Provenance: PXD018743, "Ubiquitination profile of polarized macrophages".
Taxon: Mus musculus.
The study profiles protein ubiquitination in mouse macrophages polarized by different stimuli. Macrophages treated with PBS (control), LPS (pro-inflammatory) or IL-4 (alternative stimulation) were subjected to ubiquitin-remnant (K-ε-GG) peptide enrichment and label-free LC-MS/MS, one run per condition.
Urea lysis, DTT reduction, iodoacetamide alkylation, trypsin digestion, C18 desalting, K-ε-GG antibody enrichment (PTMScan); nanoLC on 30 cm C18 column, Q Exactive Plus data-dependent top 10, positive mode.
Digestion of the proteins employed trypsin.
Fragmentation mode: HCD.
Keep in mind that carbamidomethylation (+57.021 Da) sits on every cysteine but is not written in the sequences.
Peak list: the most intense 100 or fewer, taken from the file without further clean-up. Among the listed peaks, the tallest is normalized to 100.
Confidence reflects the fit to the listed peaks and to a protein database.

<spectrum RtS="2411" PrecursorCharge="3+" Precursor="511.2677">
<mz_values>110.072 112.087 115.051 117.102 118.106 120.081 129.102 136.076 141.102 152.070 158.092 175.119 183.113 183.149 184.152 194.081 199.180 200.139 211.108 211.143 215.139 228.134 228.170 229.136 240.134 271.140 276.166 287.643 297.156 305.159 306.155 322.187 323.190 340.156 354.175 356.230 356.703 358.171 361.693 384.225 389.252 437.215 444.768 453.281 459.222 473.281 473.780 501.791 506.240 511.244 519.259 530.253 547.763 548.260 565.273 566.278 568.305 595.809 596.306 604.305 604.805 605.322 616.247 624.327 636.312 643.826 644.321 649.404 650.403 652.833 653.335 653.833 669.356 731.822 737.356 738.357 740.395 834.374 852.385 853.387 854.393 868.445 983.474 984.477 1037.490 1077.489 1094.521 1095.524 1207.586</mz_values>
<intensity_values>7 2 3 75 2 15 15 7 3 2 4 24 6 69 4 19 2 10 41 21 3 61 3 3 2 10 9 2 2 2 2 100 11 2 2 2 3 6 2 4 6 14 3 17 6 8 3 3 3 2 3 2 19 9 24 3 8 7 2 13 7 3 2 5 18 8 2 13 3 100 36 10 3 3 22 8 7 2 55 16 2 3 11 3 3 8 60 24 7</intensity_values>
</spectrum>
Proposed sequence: VQPIK[GG]DTAQDFR - very high, 99%
Calculated monoisotopic mass: 1530.7791 Da | Mass error: +1.4 ppm | Explained intensity: 75% | Bonds covered: 10 of 11 | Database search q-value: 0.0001 | Protein: E3 ubiquitin-protein ligase TRIM35 (Trim35, Q8C006) | Residues: 134-145 | Order not fixed by the main ion series: V1-Q2
Peak annotations:
112.087 → imm. R-NH3
120.081 → imm. F
158.092 → y(1)-NH3
175.119 → y(1)
183.149 → internal PI-CO
184.152 → internal PI-CO 13C
200.139 → a(2)
211.108 → b(2)-NH3
211.143 → internal PI
228.134 → b(2)
229.136 → b(2) 13C
305.159 → y(2)-NH3
322.187 → y(2)
323.190 → y(2) 13C
356.230 → internal IK[GG]
358.171 → internal K[GG]D
437.215 → y(3)
453.281 → internal PIK[GG]
459.222 → internal K[GG]DT
530.253 → internal K[GG]DTA
547.763 → y(8)++
548.260 → y(8)++ 13C
565.273 → y(4)
566.278 → y(4) 13C
568.305 → internal PIK[GG]D
604.305 → y(9)++
604.805 → y(9)++ 13C
636.312 → y(5)
643.826 → y(10)-H2O++
652.833 → y(10)++
653.335 → y(10)++ 13C
653.833 → y(10)++ 13C2
669.356 → internal PIK[GG]DT
737.356 → y(6)
738.357 → y(6) 13C
740.395 → internal PIK[GG]DTA
834.374 → y(7)-H2O
852.385 → y(7)
853.387 → y(7) 13C
854.393 → y(7) 13C2
1077.489 → y(8)-NH3
1094.521 → y(8)
1095.524 → y(8) 13C